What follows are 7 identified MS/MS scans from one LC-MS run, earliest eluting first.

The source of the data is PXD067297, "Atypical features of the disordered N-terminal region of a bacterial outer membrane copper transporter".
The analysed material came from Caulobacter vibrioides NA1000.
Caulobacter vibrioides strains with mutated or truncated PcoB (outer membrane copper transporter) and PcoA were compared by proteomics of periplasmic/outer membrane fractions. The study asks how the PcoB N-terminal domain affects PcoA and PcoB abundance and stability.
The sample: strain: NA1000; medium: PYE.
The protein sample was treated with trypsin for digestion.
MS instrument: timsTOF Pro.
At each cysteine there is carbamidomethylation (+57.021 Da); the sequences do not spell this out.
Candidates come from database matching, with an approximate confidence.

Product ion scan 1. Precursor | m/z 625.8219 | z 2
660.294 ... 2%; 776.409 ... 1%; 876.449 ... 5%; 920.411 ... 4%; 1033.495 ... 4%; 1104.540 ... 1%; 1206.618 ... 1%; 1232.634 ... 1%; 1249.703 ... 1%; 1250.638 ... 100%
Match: TREDTGPYLAK [90%]
Modifications: none
Elemental formula: C54H87N15O19
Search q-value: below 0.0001
Fragment ions:
660.294 ... 2% b6; 776.409 ... 1% none; 876.449 ... 5% none; 920.411 ... 4% b8; 1033.495 ... 4% b9; 1104.540 ... 1% b10; 1206.618 ... 1% none; 1232.634 ... 1% none; 1249.703 ... 1% none; 1250.638 ... 100% p

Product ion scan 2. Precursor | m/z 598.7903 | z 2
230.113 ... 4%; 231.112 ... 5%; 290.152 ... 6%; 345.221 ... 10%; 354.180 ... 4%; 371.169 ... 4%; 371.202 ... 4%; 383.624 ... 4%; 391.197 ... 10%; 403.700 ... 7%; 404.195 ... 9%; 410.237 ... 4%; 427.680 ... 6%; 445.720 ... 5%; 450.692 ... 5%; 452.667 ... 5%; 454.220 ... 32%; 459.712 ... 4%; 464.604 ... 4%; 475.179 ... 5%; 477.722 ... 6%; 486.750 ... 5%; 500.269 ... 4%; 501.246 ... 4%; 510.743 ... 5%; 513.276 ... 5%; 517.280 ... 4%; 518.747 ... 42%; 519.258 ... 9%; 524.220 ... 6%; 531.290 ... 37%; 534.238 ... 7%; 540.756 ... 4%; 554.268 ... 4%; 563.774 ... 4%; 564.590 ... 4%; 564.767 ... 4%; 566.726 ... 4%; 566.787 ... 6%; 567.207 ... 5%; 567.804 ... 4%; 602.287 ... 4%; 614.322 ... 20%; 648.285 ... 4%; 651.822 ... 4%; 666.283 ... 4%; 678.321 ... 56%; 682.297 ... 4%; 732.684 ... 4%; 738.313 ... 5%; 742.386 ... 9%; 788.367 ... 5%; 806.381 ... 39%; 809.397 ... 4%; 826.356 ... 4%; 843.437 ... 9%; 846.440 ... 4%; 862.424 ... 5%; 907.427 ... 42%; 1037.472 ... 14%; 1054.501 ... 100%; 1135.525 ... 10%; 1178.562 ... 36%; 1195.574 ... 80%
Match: AAFTQM[Oxidation]GEAVR [99%]
Modifications: oxidation on M6
Elemental formula: C50H81N15O17S
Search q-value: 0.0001
Fragment ions:
230.113 ... 4% internal-TQ; 231.112 ... 5% none; 290.152 ... 6% b3; 345.221 ... 10% y3; 354.180 ... 4% none; 371.169 ... 4% none; 371.202 ... 4% none; 383.624 ... 4% none; 391.197 ... 10% b4; 403.700 ... 7% y7 2+; 404.195 ... 9% none; 410.237 ... 4% none; 427.680 ... 6% none; 445.720 ... 5% none; 450.692 ... 5% none; 452.667 ... 5% none; 454.220 ... 32% y8 2+; 459.712 ... 4% none; 464.604 ... 4% none; 475.179 ... 5% none; 477.722 ... 6% none; 486.750 ... 5% none; 500.269 ... 4% none; 501.246 ... 4% b5-H2O; 510.743 ... 5% none; 513.276 ... 5% y5-H2O; 517.280 ... 4% none; 518.747 ... 42% y9-H2O 2+; 519.258 ... 9% b5; 524.220 ... 6% internal-FTQM[Oxidation]; 531.290 ... 37% y5; 534.238 ... 7% none; 540.756 ... 4% none; 554.268 ... 4% y10-H2O 2+; 563.774 ... 4% none; 564.590 ... 4% none; 564.767 ... 4% none; 566.726 ... 4% none; 566.787 ... 6% p-CH4SO 2+; 567.207 ... 5% none; 567.804 ... 4% none; 602.287 ... 4% none; 614.322 ... 20% y6-CH4SO; 648.285 ... 4% b6-H2O; 651.822 ... 4% none; 666.283 ... 4% b6; 678.321 ... 56% y6; 682.297 ... 4% none; 732.684 ... 4% none; 738.313 ... 5% none; 742.386 ... 9% y7-CH4SO; 788.367 ... 5% y7-H2O; 806.381 ... 39% y7; 809.397 ... 4% none; 826.356 ... 4% none; 843.437 ... 9% y8-CH4SO; 846.440 ... 4% none; 862.424 ... 5% none; 907.427 ... 42% y8; 1037.472 ... 14% y9-NH3; 1054.501 ... 100% y9; 1135.525 ... 10% none; 1178.562 ... 36% none; 1195.574 ... 80% none

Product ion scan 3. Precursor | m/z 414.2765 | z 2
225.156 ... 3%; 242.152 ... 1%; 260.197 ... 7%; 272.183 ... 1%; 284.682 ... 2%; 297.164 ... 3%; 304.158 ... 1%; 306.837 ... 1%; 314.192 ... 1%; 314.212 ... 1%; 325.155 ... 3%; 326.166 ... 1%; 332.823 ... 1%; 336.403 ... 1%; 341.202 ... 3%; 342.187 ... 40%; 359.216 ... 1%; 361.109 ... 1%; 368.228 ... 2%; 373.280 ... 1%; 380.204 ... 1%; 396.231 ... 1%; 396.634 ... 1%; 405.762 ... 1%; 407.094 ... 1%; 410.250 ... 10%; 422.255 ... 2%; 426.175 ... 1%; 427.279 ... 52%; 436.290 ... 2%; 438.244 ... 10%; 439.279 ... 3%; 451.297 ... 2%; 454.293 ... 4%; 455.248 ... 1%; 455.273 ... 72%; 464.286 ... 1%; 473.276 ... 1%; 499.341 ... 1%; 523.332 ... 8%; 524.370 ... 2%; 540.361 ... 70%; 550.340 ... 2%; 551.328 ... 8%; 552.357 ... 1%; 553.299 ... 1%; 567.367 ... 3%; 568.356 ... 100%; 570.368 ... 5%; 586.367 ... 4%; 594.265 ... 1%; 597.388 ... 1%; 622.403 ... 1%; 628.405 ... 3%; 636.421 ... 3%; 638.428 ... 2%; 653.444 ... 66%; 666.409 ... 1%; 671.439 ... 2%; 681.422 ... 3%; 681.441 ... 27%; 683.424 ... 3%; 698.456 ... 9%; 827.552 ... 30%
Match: RGQLLLK [95%]
Modifications: none
Elemental formula: C37H70N12O9
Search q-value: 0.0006
Fragment ions:
225.156 ... 3% none; 242.152 ... 1% none; 260.197 ... 7% y2; 272.183 ... 1% none; 284.682 ... 2% b5 2+; 297.164 ... 3% none; 304.158 ... 1% none; 306.837 ... 1% none; 314.192 ... 1% a3; 314.212 ... 1% none; 325.155 ... 3% none; 326.166 ... 1% none; 332.823 ... 1% none; 336.403 ... 1% none; 341.202 ... 3% none; 342.187 ... 40% b3; 359.216 ... 1% none; 361.109 ... 1% none; 368.228 ... 2% none; 373.280 ... 1% y3; 380.204 ... 1% none; 396.231 ... 1% none; 396.634 ... 1% none; 405.762 ... 1% p-NH3 2+; 407.094 ... 1% none; 410.250 ... 10% none; 422.255 ... 2% none; 426.175 ... 1% none; 427.279 ... 52% a4; 436.290 ... 2% none; 438.244 ... 10% b4-NH3; 439.279 ... 3% none; 451.297 ... 2% none; 454.293 ... 4% none; 455.248 ... 1% none; 455.273 ... 72% b4; 464.286 ... 1% none; 473.276 ... 1% none; 499.341 ... 1% none; 523.332 ... 8% none; 524.370 ... 2% none; 540.361 ... 70% a5; 550.340 ... 2% b5-H2O; 551.328 ... 8% b5-NH3; 552.357 ... 1% none; 553.299 ... 1% none; 567.367 ... 3% none; 568.356 ... 100% b5; 570.368 ... 5% none; 586.367 ... 4% none; 594.265 ... 1% none; 597.388 ... 1% y5-NH3; 622.403 ... 1% none; 628.405 ... 3% none; 636.421 ... 3% none; 638.428 ... 2% none; 653.444 ... 66% a6; 666.409 ... 1% none; 671.439 ... 2% y6; 681.422 ... 3% none; 681.441 ... 27% b6; 683.424 ... 3% none; 698.456 ... 9% none; 827.552 ... 30% none

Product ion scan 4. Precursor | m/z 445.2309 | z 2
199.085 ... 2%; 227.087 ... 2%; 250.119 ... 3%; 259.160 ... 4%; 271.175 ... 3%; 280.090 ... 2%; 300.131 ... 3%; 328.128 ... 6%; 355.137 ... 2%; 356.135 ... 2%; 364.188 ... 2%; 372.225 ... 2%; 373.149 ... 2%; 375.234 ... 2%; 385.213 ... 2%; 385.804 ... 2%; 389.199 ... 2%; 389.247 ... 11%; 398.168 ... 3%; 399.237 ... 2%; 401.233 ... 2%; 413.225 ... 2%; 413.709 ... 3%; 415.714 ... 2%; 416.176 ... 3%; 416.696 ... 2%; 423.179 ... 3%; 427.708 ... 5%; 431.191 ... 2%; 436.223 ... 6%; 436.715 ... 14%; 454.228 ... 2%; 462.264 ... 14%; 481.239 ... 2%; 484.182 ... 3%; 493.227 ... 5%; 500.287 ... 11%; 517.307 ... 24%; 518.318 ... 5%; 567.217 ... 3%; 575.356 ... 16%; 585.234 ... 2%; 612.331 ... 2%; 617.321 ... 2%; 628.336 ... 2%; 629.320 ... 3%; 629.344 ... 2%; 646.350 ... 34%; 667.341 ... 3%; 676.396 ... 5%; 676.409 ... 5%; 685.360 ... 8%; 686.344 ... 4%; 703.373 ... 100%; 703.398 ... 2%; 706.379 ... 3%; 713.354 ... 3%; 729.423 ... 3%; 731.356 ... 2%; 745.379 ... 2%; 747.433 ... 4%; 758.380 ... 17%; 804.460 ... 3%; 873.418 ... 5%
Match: WGEQTLR [99%]
Modifications: none
Elemental formula: C39H60N12O12
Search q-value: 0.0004
Fragment ions:
199.085 ... 2% none; 227.087 ... 2% none; 250.119 ... 3% none; 259.160 ... 4% y4 2+; 271.175 ... 3% y2-NH3; 280.090 ... 2% none; 300.131 ... 3% none; 328.128 ... 6% none; 355.137 ... 2% b3-H2O; 356.135 ... 2% none; 364.188 ... 2% none; 372.225 ... 2% y3-NH3; 373.149 ... 2% b3; 375.234 ... 2% none; 385.213 ... 2% none; 385.804 ... 2% none; 389.199 ... 2% none; 389.247 ... 11% y3; 398.168 ... 3% none; 399.237 ... 2% none; 401.233 ... 2% none; 413.225 ... 2% none; 413.709 ... 3% none; 415.714 ... 2% none; 416.176 ... 3% internal-GEQT; 416.696 ... 2% none; 423.179 ... 3% none; 427.708 ... 5% none; 431.191 ... 2% none; 436.223 ... 6% p-H2O 2+; 436.715 ... 14% p-NH3 2+; 454.228 ... 2% none; 462.264 ... 14% none; 481.239 ... 2% none; 484.182 ... 3% b4-NH3; 493.227 ... 5% none; 500.287 ... 11% y4-NH3; 517.307 ... 24% y4; 518.318 ... 5% none; 567.217 ... 3% none; 575.356 ... 16% none; 585.234 ... 2% b5-NH3; 612.331 ... 2% none; 617.321 ... 2% none; 628.336 ... 2% y5-H2O; 629.320 ... 3% y5-NH3; 629.344 ... 2% none; 646.350 ... 34% y5; 667.341 ... 3% none; 676.396 ... 5% none; 676.409 ... 5% none; 685.360 ... 8% y6-H2O; 686.344 ... 4% y6-NH3; 703.373 ... 100% y6; 703.398 ... 2% none; 706.379 ... 3% none; 713.354 ... 3% none; 729.423 ... 3% none; 731.356 ... 2% none; 745.379 ... 2% none; 747.433 ... 4% none; 758.380 ... 17% none; 804.460 ... 3% none; 873.418 ... 5% none

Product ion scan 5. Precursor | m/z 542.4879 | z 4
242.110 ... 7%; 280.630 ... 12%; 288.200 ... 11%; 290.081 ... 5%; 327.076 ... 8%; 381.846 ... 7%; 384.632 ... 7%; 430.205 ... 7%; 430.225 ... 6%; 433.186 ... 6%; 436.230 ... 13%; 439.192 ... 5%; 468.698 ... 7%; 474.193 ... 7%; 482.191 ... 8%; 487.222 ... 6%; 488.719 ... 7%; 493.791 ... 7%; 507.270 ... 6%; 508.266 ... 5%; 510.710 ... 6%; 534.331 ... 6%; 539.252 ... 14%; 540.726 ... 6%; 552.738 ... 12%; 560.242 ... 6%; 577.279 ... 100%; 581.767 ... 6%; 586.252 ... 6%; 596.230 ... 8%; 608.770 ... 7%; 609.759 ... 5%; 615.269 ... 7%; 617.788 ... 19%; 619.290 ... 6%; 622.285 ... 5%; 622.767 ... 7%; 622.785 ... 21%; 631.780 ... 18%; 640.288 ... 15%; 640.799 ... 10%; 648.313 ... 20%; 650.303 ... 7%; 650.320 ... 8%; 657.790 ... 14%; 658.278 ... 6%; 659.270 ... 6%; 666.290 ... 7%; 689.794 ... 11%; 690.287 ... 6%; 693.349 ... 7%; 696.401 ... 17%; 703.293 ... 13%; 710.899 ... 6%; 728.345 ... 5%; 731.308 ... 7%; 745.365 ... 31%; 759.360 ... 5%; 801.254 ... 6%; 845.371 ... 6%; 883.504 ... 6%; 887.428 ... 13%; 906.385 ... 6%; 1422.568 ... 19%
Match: GQLHAWGHGCGTCPACELR [99%]
Modifications: only the fixed ones
Elemental formula: C89H135N31O27S3
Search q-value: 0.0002
Fragment ions:
242.110 ... 7% none; 280.630 ... 12% y4-NH3 2+; 288.200 ... 11% y2; 290.081 ... 5% internal-CE; 327.076 ... 8% none; 381.846 ... 7% none; 384.632 ... 7% none; 430.205 ... 7% none; 430.225 ... 6% none; 433.186 ... 6% none; 436.230 ... 13% b4; 439.192 ... 5% none; 468.698 ... 7% none; 474.193 ... 7% none; 482.191 ... 8% none; 487.222 ... 6% none; 488.719 ... 7% none; 493.791 ... 7% none; 507.270 ... 6% b5; 508.266 ... 5% internal-LHAW; 510.710 ... 6% none; 534.331 ... 6% none; 539.252 ... 14% none; 540.726 ... 6% none; 552.738 ... 12% b10 2+; 560.242 ... 6% y4-NH3; 577.279 ... 100% y4; 581.767 ... 6% none; 586.252 ... 6% none; 596.230 ... 8% none; 608.770 ... 7% none; 609.759 ... 5% none; 615.269 ... 7% none; 617.788 ... 19% none; 619.290 ... 6% none; 622.285 ... 5% none; 622.767 ... 7% b12-H2O 2+; 622.785 ... 21% none; 631.780 ... 18% b12 2+; 640.288 ... 15% none; 640.799 ... 10% none; 648.313 ... 20% y5; 650.303 ... 7% none; 650.320 ... 8% none; 657.790 ... 14% none; 658.278 ... 6% none; 659.270 ... 6% none; 666.290 ... 7% none; 689.794 ... 11% none; 690.287 ... 6% none; 693.349 ... 7% b6; 696.401 ... 17% none; 703.293 ... 13% b13-NH3 2+; 710.899 ... 6% none; 728.345 ... 5% y6-NH3; 731.308 ... 7% none; 745.365 ... 31% y6; 759.360 ... 5% none; 801.254 ... 6% none; 845.371 ... 6% none; 883.504 ... 6% none; 887.428 ... 13% b8; 906.385 ... 6% none; 1422.568 ... 19% b13

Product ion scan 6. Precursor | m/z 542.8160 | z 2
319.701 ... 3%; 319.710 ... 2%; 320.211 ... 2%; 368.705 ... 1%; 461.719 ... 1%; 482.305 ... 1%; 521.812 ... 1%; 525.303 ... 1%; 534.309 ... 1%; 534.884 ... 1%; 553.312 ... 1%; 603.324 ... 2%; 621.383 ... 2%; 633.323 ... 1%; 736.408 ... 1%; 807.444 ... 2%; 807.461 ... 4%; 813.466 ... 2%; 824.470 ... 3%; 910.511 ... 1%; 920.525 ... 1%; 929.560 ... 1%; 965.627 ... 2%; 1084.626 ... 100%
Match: FLADRPLPR [90%]
Modifications: none
Elemental formula: C50H81N15O12
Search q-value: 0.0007
Fragment ions:
319.701 ... 3% none; 319.710 ... 2% y5 2+; 320.211 ... 2% none; 368.705 ... 1% y6-NH3 2+; 461.719 ... 1% none; 482.305 ... 1% y4; 521.812 ... 1% none; 525.303 ... 1% none; 534.309 ... 1% p-NH3 2+; 534.884 ... 1% none; 553.312 ... 1% none; 603.324 ... 2% b5; 621.383 ... 2% y5-NH3; 633.323 ... 1% none; 736.408 ... 1% y6-NH3; 807.444 ... 2% y7-NH3; 807.461 ... 4% none; 813.466 ... 2% b7; 824.470 ... 3% y7; 910.511 ... 1% b8; 920.525 ... 1% y8-NH3; 929.560 ... 1% none; 965.627 ... 2% none; 1084.626 ... 100% p

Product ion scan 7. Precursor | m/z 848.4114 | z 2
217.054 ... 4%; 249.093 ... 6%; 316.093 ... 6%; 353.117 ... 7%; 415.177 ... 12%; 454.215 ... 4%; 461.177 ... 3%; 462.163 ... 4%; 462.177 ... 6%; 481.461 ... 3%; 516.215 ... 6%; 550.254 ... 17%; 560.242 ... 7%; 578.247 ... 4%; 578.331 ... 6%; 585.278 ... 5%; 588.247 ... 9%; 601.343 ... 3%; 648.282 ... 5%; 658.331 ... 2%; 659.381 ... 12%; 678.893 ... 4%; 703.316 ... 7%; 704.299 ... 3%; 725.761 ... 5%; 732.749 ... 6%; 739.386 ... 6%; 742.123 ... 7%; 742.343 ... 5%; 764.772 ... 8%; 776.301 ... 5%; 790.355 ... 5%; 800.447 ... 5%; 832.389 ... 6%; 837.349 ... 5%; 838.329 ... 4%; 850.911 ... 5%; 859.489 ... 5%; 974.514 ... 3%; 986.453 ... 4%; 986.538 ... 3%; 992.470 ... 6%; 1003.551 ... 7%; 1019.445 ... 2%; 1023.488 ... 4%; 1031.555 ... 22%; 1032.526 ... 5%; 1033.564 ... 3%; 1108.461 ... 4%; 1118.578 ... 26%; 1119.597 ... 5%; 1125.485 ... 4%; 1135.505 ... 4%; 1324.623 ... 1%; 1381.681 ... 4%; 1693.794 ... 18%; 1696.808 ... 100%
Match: M[Oxidation]TETVSGDSISLGQVR [90%]
Modifications: oxidation on M1
Elemental formula: C68H118N20O28S
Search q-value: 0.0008
Fragment ions:
217.054 ... 4% none; 249.093 ... 6% b2; 316.093 ... 6% none; 353.117 ... 7% none; 415.177 ... 12% none; 454.215 ... 4% none; 461.177 ... 3% b4-H2O; 462.163 ... 4% none; 462.177 ... 6% none; 481.461 ... 3% none; 516.215 ... 6% none; 550.254 ... 17% a5; 560.242 ... 7% b5-H2O; 578.247 ... 4% b5; 578.331 ... 6% none; 585.278 ... 5% none; 588.247 ... 9% none; 601.343 ... 3% none; 648.282 ... 5% none; 658.331 ... 2% none; 659.381 ... 12% y6; 678.893 ... 4% none; 703.316 ... 7% none; 704.299 ... 3% b7-H2O; 725.761 ... 5% none; 732.749 ... 6% none; 739.386 ... 6% none; 742.123 ... 7% none; 742.343 ... 5% none; 764.772 ... 8% none; 776.301 ... 5% none; 790.355 ... 5% none; 800.447 ... 5% none; 832.389 ... 6% none; 837.349 ... 5% none; 838.329 ... 4% none; 850.911 ... 5% none; 859.489 ... 5% y8; 974.514 ... 3% y9; 986.453 ... 4% none; 986.538 ... 3% none; 992.470 ... 6% none; 1003.551 ... 7% none; 1019.445 ... 2% b10-H2O; 1023.488 ... 4% none; 1031.555 ... 22% y10; 1032.526 ... 5% none; 1033.564 ... 3% none; 1108.461 ... 4% none; 1118.578 ... 26% y11; 1119.597 ... 5% none; 1125.485 ... 4% none; 1135.505 ... 4% none; 1324.623 ... 1% none; 1381.681 ... 4% none; 1693.794 ... 18% none; 1696.808 ... 100% none